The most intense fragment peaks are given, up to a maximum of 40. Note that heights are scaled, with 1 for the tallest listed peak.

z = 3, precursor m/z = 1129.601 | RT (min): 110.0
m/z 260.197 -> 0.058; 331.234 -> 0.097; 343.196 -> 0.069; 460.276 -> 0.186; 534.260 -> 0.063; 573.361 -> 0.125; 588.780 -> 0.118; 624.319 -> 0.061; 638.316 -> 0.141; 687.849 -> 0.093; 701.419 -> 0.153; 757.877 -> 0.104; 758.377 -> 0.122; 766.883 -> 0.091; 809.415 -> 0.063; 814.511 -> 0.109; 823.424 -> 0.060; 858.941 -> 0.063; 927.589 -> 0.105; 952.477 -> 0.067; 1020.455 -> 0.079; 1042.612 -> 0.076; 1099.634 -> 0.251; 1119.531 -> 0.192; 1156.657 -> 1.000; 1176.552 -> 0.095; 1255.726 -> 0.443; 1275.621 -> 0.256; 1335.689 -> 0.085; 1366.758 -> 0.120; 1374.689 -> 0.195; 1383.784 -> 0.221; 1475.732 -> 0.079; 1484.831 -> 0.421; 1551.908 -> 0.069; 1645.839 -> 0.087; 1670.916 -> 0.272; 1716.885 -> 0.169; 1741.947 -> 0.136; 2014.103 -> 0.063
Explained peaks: 260.197 = y(2) +LK, 331.234 = y(3) +A, 460.276 = y(4) +E, 573.361 = y(5) +I, 701.419 = y(6) +Q, 927.589 = y(8) +LL, 1042.612 = y(9) +D, 1099.634 = y(10) +G, 1156.657 = y(11) +G, 1255.726 = y(12) +V, 1383.784 = y(13) +Q, 1484.831 = y(14) +T, 1670.916 = y(15) +W, 1741.947 = y(16) +A, 534.260 = b(5), 1020.455 = b(9), 1119.531 = b(10) +V, 1176.552 = b(11) +G, 588.780 = b(11)^2, 1275.621 = b(12) +V, 638.316 = b(12)^2, 1374.689 = b(13) +V, 687.849 = b(13)^2, 1475.732 = b(14) +T, 766.883 = b(15)^2 +G, 1645.839 = b(16) +L, 823.424 = b(16)^2, 1716.885 = b(17) +A, 858.941 = b(17)^2, 1366.758 = y(13)-NH3, 757.877 = b(15)-H2O^2, 758.377 = b(15)-NH3^2, 343.196 = internal TGLA
Best candidate: YGLAEKDDQVGVVTGLAWTQVGGDLLQIEALK
Confidence in the match: very high, 99%
Modifications: none
Matched intensity: 92%
Bonds covered: 22 of 31
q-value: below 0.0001
Protein's organism: Paracoccus denitrificans
Residues whose order the peaks leave open: Y1-E5, K6-Q9, L31-K32

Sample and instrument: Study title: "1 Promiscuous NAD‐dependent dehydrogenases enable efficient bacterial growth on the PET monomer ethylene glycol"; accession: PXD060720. Sample: Paracoccus denitrificans SD1. The sample: material: cells. enzyme=trypsin. Fragmentation by HCD; spectra measured on Orbitrap Exploris 480.